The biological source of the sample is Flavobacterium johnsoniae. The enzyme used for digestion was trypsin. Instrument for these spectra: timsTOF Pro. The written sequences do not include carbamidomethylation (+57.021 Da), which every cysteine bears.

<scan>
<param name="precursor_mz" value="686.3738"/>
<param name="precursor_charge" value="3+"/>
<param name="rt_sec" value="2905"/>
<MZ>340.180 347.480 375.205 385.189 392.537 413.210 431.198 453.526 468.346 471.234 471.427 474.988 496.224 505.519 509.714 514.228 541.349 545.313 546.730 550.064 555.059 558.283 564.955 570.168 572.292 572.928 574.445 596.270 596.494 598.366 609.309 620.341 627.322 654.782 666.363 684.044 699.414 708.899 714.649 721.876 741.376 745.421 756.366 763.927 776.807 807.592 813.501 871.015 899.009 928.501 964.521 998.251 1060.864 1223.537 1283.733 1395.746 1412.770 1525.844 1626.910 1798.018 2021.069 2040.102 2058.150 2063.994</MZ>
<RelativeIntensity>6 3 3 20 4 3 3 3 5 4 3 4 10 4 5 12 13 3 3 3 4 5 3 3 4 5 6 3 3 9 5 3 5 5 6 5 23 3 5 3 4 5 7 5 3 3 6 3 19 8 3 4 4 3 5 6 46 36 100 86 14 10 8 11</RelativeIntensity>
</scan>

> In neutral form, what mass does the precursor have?
M = (m/z − 1.00728) × 3 = 2056.100 Da.

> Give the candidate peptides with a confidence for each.
EMGLTIEEVDKLTGPVIGR
Probability: 0.99

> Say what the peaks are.
| m/z | ion |
|---|---|
| 1626.910 | y(15) |
| 1412.770 | y(13) |
| 1525.844 | y(14) |
| 699.414 | y(7) |
| 899.009 | y(17) 2+ |
| 541.349 | y(5) |
| 514.228 | b(5)-H2O |
| 598.366 | y(6) |
| 756.366 | b(7)-H2O |
| 1395.746 | y(13)-NH3 |
| 627.322 | b(6)-H2O |
| 1283.733 | y(12) |
| 964.521 | y(18) 2+ |
| 431.198 | b(4) |

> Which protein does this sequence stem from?
3-hydroxyacyl-CoA dehydrogenase (BKM63_23045, A0A1J7BM10), residues 227 to 245 (other genes whose proteins hold it: 1).